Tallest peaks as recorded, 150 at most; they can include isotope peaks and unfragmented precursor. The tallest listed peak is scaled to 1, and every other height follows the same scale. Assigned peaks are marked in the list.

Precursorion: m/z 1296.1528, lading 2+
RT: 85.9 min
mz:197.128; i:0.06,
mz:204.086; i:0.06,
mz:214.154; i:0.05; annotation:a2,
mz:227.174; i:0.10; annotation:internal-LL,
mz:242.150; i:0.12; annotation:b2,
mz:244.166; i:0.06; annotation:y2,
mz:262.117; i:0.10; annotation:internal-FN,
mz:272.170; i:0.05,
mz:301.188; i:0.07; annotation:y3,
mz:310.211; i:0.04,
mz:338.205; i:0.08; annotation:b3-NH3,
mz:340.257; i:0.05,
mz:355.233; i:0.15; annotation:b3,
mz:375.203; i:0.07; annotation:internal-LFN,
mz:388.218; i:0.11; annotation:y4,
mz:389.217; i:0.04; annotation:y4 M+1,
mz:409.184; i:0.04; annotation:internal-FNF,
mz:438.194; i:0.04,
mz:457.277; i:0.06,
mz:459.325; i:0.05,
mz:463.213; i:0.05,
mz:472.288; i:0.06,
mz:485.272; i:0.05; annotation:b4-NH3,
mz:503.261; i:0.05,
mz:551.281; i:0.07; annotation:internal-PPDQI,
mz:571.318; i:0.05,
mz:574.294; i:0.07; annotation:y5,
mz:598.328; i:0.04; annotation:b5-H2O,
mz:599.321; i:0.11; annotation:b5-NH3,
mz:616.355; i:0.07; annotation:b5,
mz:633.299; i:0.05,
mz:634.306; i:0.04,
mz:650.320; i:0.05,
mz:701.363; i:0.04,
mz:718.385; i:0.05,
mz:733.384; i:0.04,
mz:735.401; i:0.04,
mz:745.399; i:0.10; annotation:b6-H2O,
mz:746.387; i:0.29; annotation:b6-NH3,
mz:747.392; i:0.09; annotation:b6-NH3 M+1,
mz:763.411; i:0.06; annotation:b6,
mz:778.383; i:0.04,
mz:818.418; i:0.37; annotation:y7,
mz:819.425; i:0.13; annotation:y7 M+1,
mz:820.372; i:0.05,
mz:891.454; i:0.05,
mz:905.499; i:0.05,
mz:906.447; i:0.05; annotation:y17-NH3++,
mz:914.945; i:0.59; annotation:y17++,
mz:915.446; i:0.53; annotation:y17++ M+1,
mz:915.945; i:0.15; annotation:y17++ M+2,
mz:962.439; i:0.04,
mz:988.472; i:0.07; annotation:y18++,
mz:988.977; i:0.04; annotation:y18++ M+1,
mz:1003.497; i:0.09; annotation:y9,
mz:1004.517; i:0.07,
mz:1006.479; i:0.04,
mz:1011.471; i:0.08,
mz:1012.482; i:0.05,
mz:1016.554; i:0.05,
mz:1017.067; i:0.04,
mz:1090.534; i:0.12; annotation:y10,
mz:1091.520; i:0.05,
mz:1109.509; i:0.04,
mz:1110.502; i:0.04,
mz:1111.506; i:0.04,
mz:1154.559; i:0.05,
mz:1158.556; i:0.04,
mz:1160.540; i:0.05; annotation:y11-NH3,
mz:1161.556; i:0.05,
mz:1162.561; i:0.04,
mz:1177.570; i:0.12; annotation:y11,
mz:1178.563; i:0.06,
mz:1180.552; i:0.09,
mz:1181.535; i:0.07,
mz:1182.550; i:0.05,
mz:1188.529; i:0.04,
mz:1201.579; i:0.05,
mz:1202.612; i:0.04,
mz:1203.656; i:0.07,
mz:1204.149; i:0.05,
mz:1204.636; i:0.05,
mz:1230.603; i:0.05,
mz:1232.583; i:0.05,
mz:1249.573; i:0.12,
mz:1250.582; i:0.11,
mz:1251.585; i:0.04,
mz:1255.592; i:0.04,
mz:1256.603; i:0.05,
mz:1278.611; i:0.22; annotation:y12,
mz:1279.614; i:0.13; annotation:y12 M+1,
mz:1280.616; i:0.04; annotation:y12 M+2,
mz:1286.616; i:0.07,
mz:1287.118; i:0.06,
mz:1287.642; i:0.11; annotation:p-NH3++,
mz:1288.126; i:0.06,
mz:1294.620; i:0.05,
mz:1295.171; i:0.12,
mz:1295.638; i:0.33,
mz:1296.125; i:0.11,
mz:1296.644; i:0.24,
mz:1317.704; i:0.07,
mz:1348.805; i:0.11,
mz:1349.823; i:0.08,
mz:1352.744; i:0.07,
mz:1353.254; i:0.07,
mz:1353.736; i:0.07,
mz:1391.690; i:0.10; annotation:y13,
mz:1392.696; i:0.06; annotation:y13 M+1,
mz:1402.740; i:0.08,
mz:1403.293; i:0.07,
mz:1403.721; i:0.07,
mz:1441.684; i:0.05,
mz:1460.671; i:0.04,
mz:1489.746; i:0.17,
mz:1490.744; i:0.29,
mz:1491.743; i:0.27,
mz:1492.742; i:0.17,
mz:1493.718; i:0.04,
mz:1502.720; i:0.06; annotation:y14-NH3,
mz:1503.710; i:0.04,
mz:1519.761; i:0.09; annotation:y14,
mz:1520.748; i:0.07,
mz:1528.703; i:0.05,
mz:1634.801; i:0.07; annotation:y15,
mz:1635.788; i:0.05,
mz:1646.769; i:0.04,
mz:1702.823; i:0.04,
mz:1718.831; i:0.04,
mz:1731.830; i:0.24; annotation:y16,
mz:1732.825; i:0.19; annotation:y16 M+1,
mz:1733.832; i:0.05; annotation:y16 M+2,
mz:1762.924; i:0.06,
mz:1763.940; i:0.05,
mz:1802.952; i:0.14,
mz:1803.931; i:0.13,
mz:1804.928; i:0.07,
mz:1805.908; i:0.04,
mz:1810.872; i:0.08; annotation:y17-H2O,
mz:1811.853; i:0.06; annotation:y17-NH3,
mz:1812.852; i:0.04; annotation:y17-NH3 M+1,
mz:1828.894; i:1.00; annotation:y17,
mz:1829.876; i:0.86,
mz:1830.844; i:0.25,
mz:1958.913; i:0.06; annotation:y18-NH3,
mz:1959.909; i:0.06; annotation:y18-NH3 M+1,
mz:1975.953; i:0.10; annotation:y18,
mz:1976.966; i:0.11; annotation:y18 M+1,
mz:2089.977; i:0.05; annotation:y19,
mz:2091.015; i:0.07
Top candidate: QLLFNFPPDQITSSGQPFWSGPK
Reliability: 0.99
Modified residues: none
Elemental formula: C122H175N29O34
Calculated mass: 2590.2856 Da
Mass error: +2.1 ppm
Share of listed intensity explained: 48%
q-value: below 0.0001
From protein: E1 ubiquitin-activating enzyme (A0A7M7T829)
Location: 720-742
Taxon: Nasonia vitripennis
Precursor neutral mass: 2590.291 Da

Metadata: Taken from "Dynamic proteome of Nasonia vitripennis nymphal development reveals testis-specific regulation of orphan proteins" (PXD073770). Biological source: Nasonia vitripennis. Digestion enzyme: trypsin. What were the spectra measured on? Q Exactive HF.